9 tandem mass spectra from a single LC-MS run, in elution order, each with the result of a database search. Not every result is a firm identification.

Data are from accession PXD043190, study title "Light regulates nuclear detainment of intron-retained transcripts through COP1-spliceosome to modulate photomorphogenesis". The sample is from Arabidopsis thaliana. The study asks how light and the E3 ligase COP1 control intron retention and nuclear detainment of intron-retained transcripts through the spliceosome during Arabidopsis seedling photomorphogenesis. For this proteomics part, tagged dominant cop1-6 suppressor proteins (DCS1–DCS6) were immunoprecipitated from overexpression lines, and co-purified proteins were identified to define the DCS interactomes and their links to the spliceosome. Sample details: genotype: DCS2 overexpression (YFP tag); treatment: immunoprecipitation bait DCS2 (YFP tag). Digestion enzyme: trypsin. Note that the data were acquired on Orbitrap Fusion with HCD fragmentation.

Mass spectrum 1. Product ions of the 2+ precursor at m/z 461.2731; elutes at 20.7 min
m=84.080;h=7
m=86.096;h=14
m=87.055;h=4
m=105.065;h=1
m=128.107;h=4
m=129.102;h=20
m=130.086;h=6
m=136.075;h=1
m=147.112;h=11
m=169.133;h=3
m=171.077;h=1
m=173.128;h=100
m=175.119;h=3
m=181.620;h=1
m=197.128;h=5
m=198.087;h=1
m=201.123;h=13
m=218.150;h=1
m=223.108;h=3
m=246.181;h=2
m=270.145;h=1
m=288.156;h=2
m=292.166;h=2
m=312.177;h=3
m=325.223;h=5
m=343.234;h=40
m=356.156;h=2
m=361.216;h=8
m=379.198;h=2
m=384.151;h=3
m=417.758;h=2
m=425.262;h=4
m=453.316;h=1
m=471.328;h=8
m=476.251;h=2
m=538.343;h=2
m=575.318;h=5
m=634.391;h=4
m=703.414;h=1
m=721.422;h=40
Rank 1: SISYKPVK, probability 0.99
Precursor neutral mass: 920.532 Da
What each peak is:
m=84.080;h=7 [immonium K-NH3]
m=86.096;h=14 [immonium L/I]
m=87.055;h=4 [?]
m=105.065;h=1 [?]
m=128.107;h=4 [?]
m=129.102;h=20 [y1-H2O]
m=130.086;h=6 [y1-NH3]
m=136.075;h=1 [immonium Y]
m=147.112;h=11 [y1]
m=169.133;h=3 [internal PV-CO]
m=171.077;h=1 [?]
m=173.128;h=100 [a2]
m=175.119;h=3 [?]
m=181.620;h=1 [?]
m=197.128;h=5 [internal PV]
m=198.087;h=1 [?]
m=201.123;h=13 [b2]
m=218.150;h=1 [?]
m=223.108;h=3 [?]
m=246.181;h=2 [y2]
m=270.145;h=1 [b3-H2O]
m=288.156;h=2 [b3]
m=292.166;h=2 [internal YK]
m=312.177;h=3 [?]
m=325.223;h=5 [y3-H2O]
m=343.234;h=40 [y3]
m=356.156;h=2 [?]
m=361.216;h=8 [y6++]
m=379.198;h=2 [internal SYK]
m=384.151;h=3 [?]
m=417.758;h=2 [y7++]
m=425.262;h=4 [?]
m=453.316;h=1 [y4-H2O]
m=471.328;h=8 [y4]
m=476.251;h=2 [internal SYKP]
m=538.343;h=2 [?]
m=575.318;h=5 [?]
m=634.391;h=4 [y5]
m=703.414;h=1 [y6-H2O]
m=721.422;h=40 [y6]

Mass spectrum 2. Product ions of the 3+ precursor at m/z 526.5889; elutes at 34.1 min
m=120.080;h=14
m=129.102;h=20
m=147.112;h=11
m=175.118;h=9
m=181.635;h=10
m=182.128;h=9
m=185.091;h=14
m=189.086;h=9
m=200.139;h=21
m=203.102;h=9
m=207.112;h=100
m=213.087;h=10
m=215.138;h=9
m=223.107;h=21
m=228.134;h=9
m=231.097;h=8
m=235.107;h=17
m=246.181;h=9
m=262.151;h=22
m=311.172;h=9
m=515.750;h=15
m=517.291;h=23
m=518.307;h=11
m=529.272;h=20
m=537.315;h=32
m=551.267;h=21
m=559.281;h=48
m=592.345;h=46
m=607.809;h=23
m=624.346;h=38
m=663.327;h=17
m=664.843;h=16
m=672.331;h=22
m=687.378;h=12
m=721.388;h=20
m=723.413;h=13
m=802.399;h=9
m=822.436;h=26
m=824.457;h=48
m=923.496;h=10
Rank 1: SFELANNDKPAESR, probability 0.99
Precursor neutral mass: 1576.745 Da
What each peak is:
m=120.080;h=14 [immonium F]
m=129.102;h=20 [?]
m=147.112;h=11 [?]
m=175.118;h=9 [y1]
m=181.635;h=10 [?]
m=182.128;h=9 [?]
m=185.091;h=14 [?]
m=189.086;h=9 [?]
m=200.139;h=21 [?]
m=203.102;h=9 [?]
m=207.112;h=100 [a2]
m=213.087;h=10 [?]
m=215.138;h=9 [?]
m=223.107;h=21 [y4-NH3++]
m=228.134;h=9 [?]
m=231.097;h=8 [?]
m=235.107;h=17 [b2]
m=246.181;h=9 [?]
m=262.151;h=22 [y2]
m=311.172;h=9 [?]
m=515.750;h=15 [y9++]
m=517.291;h=23 [?]
m=518.307;h=11 [?]
m=529.272;h=20 [?]
m=537.315;h=32 [?]
m=551.267;h=21 [y10++]
m=559.281;h=48 [y5]
m=592.345;h=46 [?]
m=607.809;h=23 [y11++]
m=624.346;h=38 [?]
m=663.327;h=17 [y12-H2O++]
m=664.843;h=16 [?]
m=672.331;h=22 [y12++]
m=687.378;h=12 [y6]
m=721.388;h=20 [?]
m=723.413;h=13 [?]
m=802.399;h=9 [y7]
m=822.436;h=26 [?]
m=824.457;h=48 [?]
m=923.496;h=10 [?]

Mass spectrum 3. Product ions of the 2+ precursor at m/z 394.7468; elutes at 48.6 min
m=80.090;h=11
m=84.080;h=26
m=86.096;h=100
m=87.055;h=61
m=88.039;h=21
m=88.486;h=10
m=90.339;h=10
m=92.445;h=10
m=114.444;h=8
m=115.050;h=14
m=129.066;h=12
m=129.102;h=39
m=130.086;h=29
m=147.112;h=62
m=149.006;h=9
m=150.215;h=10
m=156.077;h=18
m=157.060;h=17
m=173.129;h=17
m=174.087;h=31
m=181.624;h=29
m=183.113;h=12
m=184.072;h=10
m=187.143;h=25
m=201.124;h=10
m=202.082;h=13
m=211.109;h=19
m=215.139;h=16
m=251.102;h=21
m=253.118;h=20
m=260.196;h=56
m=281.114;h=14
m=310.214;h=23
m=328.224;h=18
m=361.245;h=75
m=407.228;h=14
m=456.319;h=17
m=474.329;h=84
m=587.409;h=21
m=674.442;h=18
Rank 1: NSLLTLK, probability 0.99
Precursor neutral mass: 787.479 Da
What each peak is:
m=80.090;h=11 [?]
m=84.080;h=26 [immonium K-NH3]
m=86.096;h=100 [immonium L/I]
m=87.055;h=61 [a1]
m=88.039;h=21 [?]
m=88.486;h=10 [?]
m=90.339;h=10 [?]
m=92.445;h=10 [?]
m=114.444;h=8 [?]
m=115.050;h=14 [?]
m=129.066;h=12 [?]
m=129.102;h=39 [y1-H2O]
m=130.086;h=29 [y1-NH3]
m=147.112;h=62 [y1]
m=149.006;h=9 [?]
m=150.215;h=10 [?]
m=156.077;h=18 [?]
m=157.060;h=17 [?]
m=173.129;h=17 [internal SL-CO]
m=174.087;h=31 [a2]
m=181.624;h=29 [?]
m=183.113;h=12 [internal SL-H2O]
m=184.072;h=10 [b2-H2O]
m=187.143;h=25 [internal LT-CO]
m=201.124;h=10 [internal SL]
m=202.082;h=13 [b2]
m=211.109;h=19 [?]
m=215.139;h=16 [internal LT]
m=251.102;h=21 [?]
m=253.118;h=20 [?]
m=260.196;h=56 [y2]
m=281.114;h=14 [?]
m=310.214;h=23 [internal LLT-H2O]
m=328.224;h=18 [internal LLT]
m=361.245;h=75 [y3]
m=407.228;h=14 [?]
m=456.319;h=17 [y4-H2O]
m=474.329;h=84 [y4]
m=587.409;h=21 [y5]
m=674.442;h=18 [y6]

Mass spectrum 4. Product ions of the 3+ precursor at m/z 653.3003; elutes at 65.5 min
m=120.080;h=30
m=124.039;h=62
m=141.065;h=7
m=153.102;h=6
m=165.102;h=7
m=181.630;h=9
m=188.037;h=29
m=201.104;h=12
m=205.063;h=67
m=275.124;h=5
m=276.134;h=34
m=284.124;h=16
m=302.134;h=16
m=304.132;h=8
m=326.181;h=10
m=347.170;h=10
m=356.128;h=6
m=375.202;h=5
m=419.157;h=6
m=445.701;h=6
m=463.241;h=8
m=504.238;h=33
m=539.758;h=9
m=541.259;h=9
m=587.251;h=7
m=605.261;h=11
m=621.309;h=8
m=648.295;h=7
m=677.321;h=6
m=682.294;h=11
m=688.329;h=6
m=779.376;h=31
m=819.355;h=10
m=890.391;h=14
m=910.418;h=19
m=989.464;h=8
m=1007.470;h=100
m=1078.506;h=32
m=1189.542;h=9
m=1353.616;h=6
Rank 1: GM[Oxidation]VDSVFQAPMGTGTHHAV, probability 0.99
Precursor neutral mass: 1956.879 Da
What each peak is:
m=120.080;h=30 [immonium F]
m=124.039;h=62 [?]
m=141.065;h=7 [b2-CH4SO]
m=153.102;h=6 [?]
m=165.102;h=7 [?]
m=181.630;h=9 [?]
m=188.037;h=29 [?]
m=201.104;h=12 [?]
m=205.063;h=67 [b2]
m=275.124;h=5 [internal HH]
m=276.134;h=34 [a3]
m=284.124;h=16 [internal VDS-H2O]
m=302.134;h=16 [internal VDS]
m=304.132;h=8 [b3]
m=326.181;h=10 [y3]
m=347.170;h=10 [internal FQA]
m=356.128;h=6 [?]
m=375.202;h=5 [internal VFQ]
m=419.157;h=6 [b4]
m=445.701;h=6 [?]
m=463.241;h=8 [y4]
m=504.238;h=33 [y10++]
m=539.758;h=9 [y11++]
m=541.259;h=9 [b6-CH4SO]
m=587.251;h=7 [b6-H2O]
m=605.261;h=11 [b6]
m=621.309;h=8 [y6]
m=648.295;h=7 [?]
m=677.321;h=6 [y13++]
m=682.294;h=11 [?]
m=688.329;h=6 [b7-CH4SO]
m=779.376;h=31 [y8]
m=819.355;h=10 [?]
m=890.391;h=14 [?]
m=910.418;h=19 [y9]
m=989.464;h=8 [y10-H2O]
m=1007.470;h=100 [y10]
m=1078.506;h=32 [y11]
m=1189.542;h=9 [y12-NH3]
m=1353.616;h=6 [?]

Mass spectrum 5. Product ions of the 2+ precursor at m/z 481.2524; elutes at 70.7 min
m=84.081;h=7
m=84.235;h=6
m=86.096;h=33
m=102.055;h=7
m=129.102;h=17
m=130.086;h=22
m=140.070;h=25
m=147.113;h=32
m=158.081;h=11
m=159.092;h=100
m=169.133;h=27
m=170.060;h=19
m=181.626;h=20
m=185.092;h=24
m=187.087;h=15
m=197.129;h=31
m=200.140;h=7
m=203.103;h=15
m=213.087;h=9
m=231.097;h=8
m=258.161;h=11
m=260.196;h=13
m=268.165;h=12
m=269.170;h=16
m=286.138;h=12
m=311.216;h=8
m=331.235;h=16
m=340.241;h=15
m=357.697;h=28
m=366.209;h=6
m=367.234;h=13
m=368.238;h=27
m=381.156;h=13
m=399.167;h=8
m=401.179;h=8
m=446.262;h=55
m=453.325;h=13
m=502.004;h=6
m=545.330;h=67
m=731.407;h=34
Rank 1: ETWVDALK, probability 0.99
Precursor neutral mass: 960.490 Da
What each peak is:
m=84.081;h=7 [immonium K-NH3]
m=84.235;h=6 [?]
m=86.096;h=33 [immonium L/I]
m=102.055;h=7 [a1]
m=129.102;h=17 [y1-H2O]
m=130.086;h=22 [y1-NH3]
m=140.070;h=25 [?]
m=147.113;h=32 [y1]
m=158.081;h=11 [?]
m=159.092;h=100 [immonium W]
m=169.133;h=27 [?]
m=170.060;h=19 [?]
m=181.626;h=20 [?]
m=185.092;h=24 [?]
m=187.087;h=15 [?]
m=197.129;h=31 [?]
m=200.140;h=7 [?]
m=203.103;h=15 [a2]
m=213.087;h=9 [b2-H2O]
m=231.097;h=8 [b2]
m=258.161;h=11 [?]
m=260.196;h=13 [y2]
m=268.165;h=12 [?]
m=269.170;h=16 [?]
m=286.138;h=12 [internal VDA]
m=311.216;h=8 [?]
m=331.235;h=16 [y3]
m=340.241;h=15 [?]
m=357.697;h=28 [y6-NH3++]
m=366.209;h=6 [y6++]
m=367.234;h=13 [?]
m=368.238;h=27 [?]
m=381.156;h=13 [?]
m=399.167;h=8 [b3-H2O]
m=401.179;h=8 [internal WVD]
m=446.262;h=55 [y4]
m=453.325;h=13 [?]
m=502.004;h=6 [?]
m=545.330;h=67 [y5]
m=731.407;h=34 [y6]

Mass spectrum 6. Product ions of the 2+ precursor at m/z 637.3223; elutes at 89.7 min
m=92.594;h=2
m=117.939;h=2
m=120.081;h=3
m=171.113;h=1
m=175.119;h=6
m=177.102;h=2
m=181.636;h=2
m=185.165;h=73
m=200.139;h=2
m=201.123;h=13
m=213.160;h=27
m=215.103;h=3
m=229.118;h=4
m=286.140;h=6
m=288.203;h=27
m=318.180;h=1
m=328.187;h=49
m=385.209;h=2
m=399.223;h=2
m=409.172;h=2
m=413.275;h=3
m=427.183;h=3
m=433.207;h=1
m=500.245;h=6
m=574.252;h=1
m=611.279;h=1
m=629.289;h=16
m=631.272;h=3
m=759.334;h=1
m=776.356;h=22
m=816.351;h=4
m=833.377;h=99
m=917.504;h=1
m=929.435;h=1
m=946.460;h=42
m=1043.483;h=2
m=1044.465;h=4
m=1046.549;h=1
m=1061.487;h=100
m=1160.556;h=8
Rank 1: LVDLGFED[Dehydrated]DIR, probability 0.45 / LVDLGFEDD[Dehydrated]IR, probability 0.45
The peaks do not settle the modification site.
Precursor neutral mass: 1272.630 Da
What each peak is, taking the likeliest candidate:
m=92.594;h=2 [?]
m=117.939;h=2 [?]
m=120.081;h=3 [immonium F]
m=171.113;h=1 [internal LG]
m=175.119;h=6 [y1]
m=177.102;h=2 [?]
m=181.636;h=2 [?]
m=185.165;h=73 [a2]
m=200.139;h=2 [?]
m=201.123;h=13 [internal DL-CO]
m=213.160;h=27 [b2]
m=215.103;h=3 [internal VD]
m=229.118;h=4 [internal DL]
m=286.140;h=6 [internal DLG]
m=288.203;h=27 [y2]
m=318.180;h=1 [internal LGF]
m=328.187;h=49 [b3]
m=385.209;h=2 [internal VDLG]
m=399.223;h=2 [?]
m=409.172;h=2 [?]
m=413.275;h=3 [?]
m=427.183;h=3 [?]
m=433.207;h=1 [internal DLGF]
m=500.245;h=6 [y4]
m=574.252;h=1 [?]
m=611.279;h=1 [y5-H2O]
m=629.289;h=16 [y5]
m=631.272;h=3 [?]
m=759.334;h=1 [y6-NH3]
m=776.356;h=22 [y6]
m=816.351;h=4 [y7-NH3]
m=833.377;h=99 [y7]
m=917.504;h=1 [?]
m=929.435;h=1 [y8-NH3]
m=946.460;h=42 [y8]
m=1043.483;h=2 [y9-H2O]
m=1044.465;h=4 [y9-NH3]
m=1046.549;h=1 [?]
m=1061.487;h=100 [y9]
m=1160.556;h=8 [y10]

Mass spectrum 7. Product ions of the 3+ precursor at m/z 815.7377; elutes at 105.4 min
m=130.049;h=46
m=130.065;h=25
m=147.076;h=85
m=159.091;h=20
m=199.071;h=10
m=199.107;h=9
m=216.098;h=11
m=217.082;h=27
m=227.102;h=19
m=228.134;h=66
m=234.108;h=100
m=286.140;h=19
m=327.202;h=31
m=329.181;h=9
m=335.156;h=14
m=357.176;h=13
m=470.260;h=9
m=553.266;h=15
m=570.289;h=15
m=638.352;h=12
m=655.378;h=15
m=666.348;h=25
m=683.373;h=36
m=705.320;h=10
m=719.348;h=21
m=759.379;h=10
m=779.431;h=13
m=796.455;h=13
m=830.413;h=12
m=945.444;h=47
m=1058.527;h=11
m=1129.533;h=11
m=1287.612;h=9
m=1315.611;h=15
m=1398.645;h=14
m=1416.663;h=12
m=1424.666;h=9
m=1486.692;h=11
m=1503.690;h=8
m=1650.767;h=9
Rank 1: LNVADGIIPEPLGGAHADPSWTSQ, probability 0.90
Precursor neutral mass: 2444.191 Da
What each peak is:
m=130.049;h=46 [y1-NH3]
m=130.065;h=25 [?]
m=147.076;h=85 [y1]
m=159.091;h=20 [immonium W]
m=199.071;h=10 [?]
m=199.107;h=9 [internal PE-CO]
m=216.098;h=11 [y2-H2O]
m=217.082;h=27 [y2-NH3]
m=227.102;h=19 [internal PE]
m=228.134;h=66 [b2]
m=234.108;h=100 [y2]
m=286.140;h=19 [internal VAD]
m=327.202;h=31 [b3]
m=329.181;h=9 [?]
m=335.156;h=14 [y3]
m=357.176;h=13 [internal ADGI]
m=470.260;h=9 [?]
m=553.266;h=15 [b6-NH3]
m=570.289;h=15 [b6]
m=638.352;h=12 [?]
m=655.378;h=15 [a7]
m=666.348;h=25 [b7-NH3]
m=683.373;h=36 [b7]
m=705.320;h=10 [y6]
m=719.348;h=21 [?]
m=759.379;h=10 [?]
m=779.431;h=13 [b8-NH3]
m=796.455;h=13 [b8]
m=830.413;h=12 [?]
m=945.444;h=47 [?]
m=1058.527;h=11 [?]
m=1129.533;h=11 [?]
m=1287.612;h=9 [?]
m=1315.611;h=15 [?]
m=1398.645;h=14 [?]
m=1416.663;h=12 [?]
m=1424.666;h=9 [?]
m=1486.692;h=11 [?]
m=1503.690;h=8 [?]
m=1650.767;h=9 [?]

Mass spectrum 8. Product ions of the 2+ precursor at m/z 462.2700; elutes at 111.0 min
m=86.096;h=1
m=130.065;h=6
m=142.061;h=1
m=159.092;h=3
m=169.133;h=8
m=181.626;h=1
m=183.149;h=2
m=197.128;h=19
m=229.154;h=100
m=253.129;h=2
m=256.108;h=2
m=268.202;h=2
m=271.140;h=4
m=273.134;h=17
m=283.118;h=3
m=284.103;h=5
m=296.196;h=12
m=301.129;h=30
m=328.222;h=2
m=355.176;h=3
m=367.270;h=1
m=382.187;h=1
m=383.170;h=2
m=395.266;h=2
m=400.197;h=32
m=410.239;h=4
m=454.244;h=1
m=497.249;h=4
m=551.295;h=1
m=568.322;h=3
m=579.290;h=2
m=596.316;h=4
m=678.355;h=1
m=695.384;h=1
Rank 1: NWVPVVPL, probability 0.98
Precursor neutral mass: 922.525 Da
What each peak is:
m=86.096;h=1 [immonium L/I]
m=130.065;h=6 [?]
m=142.061;h=1 [?]
m=159.092;h=3 [immonium W]
m=169.133;h=8 [internal VP-CO]
m=181.626;h=1 [?]
m=183.149;h=2 [?]
m=197.128;h=19 [internal VP]
m=229.154;h=100 [y2]
m=253.129;h=2 [?]
m=256.108;h=2 [?]
m=268.202;h=2 [?]
m=271.140;h=4 [?]
m=273.134;h=17 [a2]
m=283.118;h=3 [b2-H2O]
m=284.103;h=5 [b2-NH3]
m=296.196;h=12 [internal VPV]
m=301.129;h=30 [b2]
m=328.222;h=2 [y3]
m=355.176;h=3 [?]
m=367.270;h=1 [?]
m=382.187;h=1 [b3-H2O]
m=383.170;h=2 [b3-NH3]
m=395.266;h=2 [internal VPVV]
m=400.197;h=32 [b3]
m=410.239;h=4 [?]
m=454.244;h=1 [?]
m=497.249;h=4 [b4]
m=551.295;h=1 [?]
m=568.322;h=3 [a5]
m=579.290;h=2 [b5-NH3]
m=596.316;h=4 [b5]
m=678.355;h=1 [b6-NH3]
m=695.384;h=1 [b6]

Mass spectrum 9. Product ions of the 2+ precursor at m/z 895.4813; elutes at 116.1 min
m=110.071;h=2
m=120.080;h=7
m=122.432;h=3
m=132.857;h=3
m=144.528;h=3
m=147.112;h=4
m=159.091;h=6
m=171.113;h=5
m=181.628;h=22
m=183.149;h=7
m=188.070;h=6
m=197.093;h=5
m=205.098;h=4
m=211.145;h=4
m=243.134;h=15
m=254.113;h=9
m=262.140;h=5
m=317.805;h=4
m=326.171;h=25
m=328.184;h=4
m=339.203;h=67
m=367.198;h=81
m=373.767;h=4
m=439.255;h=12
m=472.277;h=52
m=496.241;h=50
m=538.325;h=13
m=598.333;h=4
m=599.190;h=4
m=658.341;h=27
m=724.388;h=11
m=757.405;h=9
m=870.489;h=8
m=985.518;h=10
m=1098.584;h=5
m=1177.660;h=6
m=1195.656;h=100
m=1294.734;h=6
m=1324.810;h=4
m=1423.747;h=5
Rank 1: VN[Ammonia-loss]GIEVPLDLVGEPLDK, probability 0.75 / something else, probability 0.25
Precursor neutral mass: 1788.948 Da
What each peak is:
m=110.071;h=2 [?]
m=120.080;h=7 [?]
m=122.432;h=3 [?]
m=132.857;h=3 [?]
m=144.528;h=3 [?]
m=147.112;h=4 [y1]
m=159.091;h=6 [?]
m=171.113;h=5 [internal GI]
m=181.628;h=22 [?]
m=183.149;h=7 [internal PL-CO]
m=188.070;h=6 [?]
m=197.093;h=5 [b2]
m=205.098;h=4 [?]
m=211.145;h=4 [internal PL]
m=243.134;h=15 [internal IE]
m=254.113;h=9 [b3]
m=262.140;h=5 [y2]
m=317.805;h=4 [?]
m=326.171;h=25 [internal EVP]
m=328.184;h=4 [internal DLV]
m=339.203;h=67 [a4]
m=367.198;h=81 [b4]
m=373.767;h=4 [?]
m=439.255;h=12 [internal IEVP]
m=472.277;h=52 [y4]
m=496.241;h=50 [b5]
m=538.325;h=13 [internal PLDLV]
m=598.333;h=4 [y11++]
m=599.190;h=4 [?]
m=658.341;h=27 [y6]
m=724.388;h=11 [?]
m=757.405;h=9 [y7]
m=870.489;h=8 [y8]
m=985.518;h=10 [y9]
m=1098.584;h=5 [?]
m=1177.660;h=6 [y11-H2O]
m=1195.656;h=100 [y11]
m=1294.734;h=6 [y12]
m=1324.810;h=4 [?]
m=1423.747;h=5 [y13]